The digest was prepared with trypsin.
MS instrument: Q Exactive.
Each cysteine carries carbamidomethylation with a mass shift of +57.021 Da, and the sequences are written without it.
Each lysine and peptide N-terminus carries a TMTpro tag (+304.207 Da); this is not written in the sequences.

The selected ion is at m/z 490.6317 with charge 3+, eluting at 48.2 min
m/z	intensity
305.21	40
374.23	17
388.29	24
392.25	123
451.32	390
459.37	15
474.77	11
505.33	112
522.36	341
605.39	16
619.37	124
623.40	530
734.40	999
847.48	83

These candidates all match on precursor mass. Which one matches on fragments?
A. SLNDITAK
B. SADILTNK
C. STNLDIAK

The answer is A, SLNDITAK. Number of matched b and y ions: 8 for A, 2 for B and 3 for C.

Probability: 0.99
Ion assignments: 305.21 (cleaved tag); 392.25 (b1+); 451.32 (y1+); 474.77 (y6-NH3++); 505.33 (b2+); 522.36 (y2+); 605.39 (y3-H2O+); 619.37 (b3+); 623.40 (y3+); 734.40 (b4+); 847.48 (b5+)